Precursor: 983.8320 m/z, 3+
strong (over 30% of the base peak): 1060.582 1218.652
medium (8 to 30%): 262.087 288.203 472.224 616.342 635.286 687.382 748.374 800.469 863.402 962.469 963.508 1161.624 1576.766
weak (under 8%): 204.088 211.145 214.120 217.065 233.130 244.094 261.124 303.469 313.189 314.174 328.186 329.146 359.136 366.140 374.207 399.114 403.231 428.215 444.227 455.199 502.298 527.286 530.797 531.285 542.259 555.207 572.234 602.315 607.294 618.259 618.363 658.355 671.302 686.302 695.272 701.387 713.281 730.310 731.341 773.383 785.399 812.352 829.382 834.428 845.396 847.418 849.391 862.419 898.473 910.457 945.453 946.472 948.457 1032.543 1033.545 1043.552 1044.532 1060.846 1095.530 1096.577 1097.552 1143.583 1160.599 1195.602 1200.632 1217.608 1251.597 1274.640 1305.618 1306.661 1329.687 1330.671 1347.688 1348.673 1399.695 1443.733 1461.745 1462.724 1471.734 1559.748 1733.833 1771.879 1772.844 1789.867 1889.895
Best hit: M[Oxidation]NPLYIDVVVGGVDNEGTPYLANVDLR
Probability correct: 99%
Not ruled out: nothing close
PTMs: oxidation on M1
Calculated monoisotopic mass: 2948.4590 Da
Share of listed intensity explained: 80%
Observed mass: 2948.474 Da
Order taken from the database: M1-N2, L26-R27
Annotation: [(1060.582, "y9"), (1218.652, "y11"), (288.203, "y2"), (687.382, "y6"), (800.469, "y7"), (962.469, "b8"), (472.224, "b4"), (616.342, "y5"), (963.508, "y8"), (262.087, "b2"), (635.286, "b5"), (863.402, "b7"), (748.374, "b6"), (1576.766, "y14"), (1161.624, "y10"), (602.315, "internal-PLYID"), (374.207, "internal-PLY"), (403.231, "y3"), (233.130, "internal-PY-CO"), (618.259, "b5-NH3"), (261.124, "internal-PY"), (530.797, "y9++"), (444.227, "a4"), (1461.745, "y13"), (1347.688, "y12"), (945.453, "b8-NH3"), (1789.867, "y17"), (1043.552, "y9-NH3"), (1160.599, "b10"), (701.387, "internal-PLYIDV"), (359.136, "b3"), (1200.632, "y11-H2O"), (731.341, "b6-NH3"), (1772.844, "y17-NH3"), (455.199, "b4-NH3"), (607.294, "a5"), (1143.583, "b10-NH3"), (1559.748, "y14-NH3"), (502.298, "y4"), (1274.640, "b12"), (329.146, "internal-VDN"), (898.473, "b8-CH4SO"), (313.189, "internal-VVGG"), (1329.687, "y12-H2O"), (845.396, "b7-H2O"), (211.145, "internal-PL"), (1889.895, "b18"), (214.120, "internal-NV"), (1443.733, "y13-H2O"), (1471.734, "b14-NH3"), (658.355, "internal-PYLANV"), (1771.879, "y17-H2O"), (1330.671, "y12-NH3"), (314.174, "internal-DVV"), (1217.608, "b11"), (244.094, "internal-NE"), (328.186, "internal-IDV")]

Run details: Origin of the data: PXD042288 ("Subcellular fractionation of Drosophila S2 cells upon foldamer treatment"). Material from Drosophila melanogaster was analysed. Cells were separated with a subcellular protein fractionation kit with an adapted MNase step, then digested by iST with SP3. Peptides were run on nanoLC C18 with a 50-min gradient and DDA on a Q Exactive HF or Orbitrap Exploris 480. Recorded for this sample: material: cultured cells; medium: Schneider's Drosophila medium; time: 48 h. The peptides result from digestion with trypsin. Instrument: Q Exactive HF, HCD.